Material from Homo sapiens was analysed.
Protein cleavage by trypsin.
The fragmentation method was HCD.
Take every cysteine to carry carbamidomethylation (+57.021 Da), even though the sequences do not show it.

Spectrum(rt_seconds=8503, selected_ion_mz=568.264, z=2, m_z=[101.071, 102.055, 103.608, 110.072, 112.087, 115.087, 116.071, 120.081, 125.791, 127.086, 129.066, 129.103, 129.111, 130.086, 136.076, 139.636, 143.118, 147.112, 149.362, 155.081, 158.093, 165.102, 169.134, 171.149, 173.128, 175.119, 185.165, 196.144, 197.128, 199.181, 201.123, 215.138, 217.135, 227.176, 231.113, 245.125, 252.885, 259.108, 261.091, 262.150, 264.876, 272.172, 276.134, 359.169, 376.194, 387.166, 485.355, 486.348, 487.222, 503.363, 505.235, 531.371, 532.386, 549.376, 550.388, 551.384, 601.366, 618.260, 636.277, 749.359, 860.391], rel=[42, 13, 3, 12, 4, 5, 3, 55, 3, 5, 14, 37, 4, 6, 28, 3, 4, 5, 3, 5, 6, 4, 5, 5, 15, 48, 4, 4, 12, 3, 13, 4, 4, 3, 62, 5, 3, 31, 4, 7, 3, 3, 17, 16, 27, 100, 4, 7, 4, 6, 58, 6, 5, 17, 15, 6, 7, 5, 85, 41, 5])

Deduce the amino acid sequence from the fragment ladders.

Neutral mass 1134.513 Da (precursor m/z 568.264, 2+).

y ions in order from the C-terminus, measured from water plus a proton (19.018):
y1 175.119: +156.101 = R
y2 262.150: +87.031 = S
y3 376.194: +114.044 = N
y4 505.235: +129.041 = E
y5 636.277: +131.042 = M
y6 749.359: +113.082 = L/I
Whole peptide (MH+) minus the last y ion: 386.16 = a gap, not read here

Series: b; read from: N-terminus; start: a proton (1.007):
b2 259.108: +258.101 = a gap consistent with E + E
b3 387.166: +128.058 = Q

Result: {258.101}QLMENSR, incomplete where a mass is shown. Leu and Ile weigh the same, so both are written L.

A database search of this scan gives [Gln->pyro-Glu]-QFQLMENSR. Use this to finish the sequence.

[Gln->pyro-Glu]-QF accounts for the 258.101 gap (calc. 258.100).
Peptide mass: 1134.513 Da (calculated).

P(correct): 99%
Matched peaks: {"Q immonium": 101.07, "E immonium": 102.06, "R-NH3 immonium": 112.09, "F immonium": 120.08, "y1-NH3": 158.09, "y1": 175.12, "a2": 231.11, "y2-NH3": 245.13, "b2": 259.11, "int(ME)": 261.09, "y2": 262.15, "int(FQ)": 276.13, "a3": 359.17, "y3": 376.19, "b3": 387.17, "y4-H2O": 487.22, "y4": 505.24, "y5-H2O": 618.26, "y5": 636.28, "y6": 749.36, "y7-NH3": 860.39}